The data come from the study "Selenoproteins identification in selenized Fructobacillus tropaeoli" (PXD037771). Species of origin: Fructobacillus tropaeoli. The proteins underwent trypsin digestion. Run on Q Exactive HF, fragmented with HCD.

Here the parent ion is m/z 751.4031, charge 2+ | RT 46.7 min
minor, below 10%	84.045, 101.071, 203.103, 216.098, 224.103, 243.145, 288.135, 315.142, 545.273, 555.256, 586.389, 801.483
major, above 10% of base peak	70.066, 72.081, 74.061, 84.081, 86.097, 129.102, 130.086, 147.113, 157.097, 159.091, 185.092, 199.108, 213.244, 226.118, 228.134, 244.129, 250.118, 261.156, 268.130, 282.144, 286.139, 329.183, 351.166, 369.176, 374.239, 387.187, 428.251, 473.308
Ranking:
- SPTTWQSQLVINK (prob. 99%)
Modifications: none
Molecular formula: C67H108N18O21
Calculated monoisotopic mass: 1500.7936 Da
Mass error: -1.3 ppm
Share of listed intensity explained: 89%
Protein's organism: Fructobacillus tropaeoli
Observed mass: 1500.792 Da
Ion assignments: [(147.11, "y1+ +K"), (261.16, "y2+ +N"), (374.24, "y3+ +I"), (473.31, "y4+ +V"), (586.39, "y5+ +L"), (801.48, "y7+ +SQ"), (185.09, "b2+ +SP"), (286.14, "b3+ +T"), (387.19, "b4+ +T"), (129.10, "y1-H2O+"), (130.09, "y1-NH3+"), (243.15, "y2-H2O+"), (244.13, "y2-NH3+"), (268.13, "b3-H2O+"), (369.18, "b4-H2O+"), (555.26, "b5-H2O+"), (157.10, "a2+"), (199.11, "int(PT)"), (203.10, "int(TT)"), (216.10, "int(QS)"), (228.13, "int(IN)"), (288.14, "int(TW)"), (315.14, "int(WQ)"), (329.18, "int(SQL)"), (428.25, "int(SQLV)"), (70.07, "imm. P"), (72.08, "imm. V"), (74.06, "imm. T"), (84.05, "imm. Q-NH3"), (84.08, "imm. K-NH3"), (86.10, "imm. L/I"), (101.07, "imm. Q"), (159.09, "imm. W")]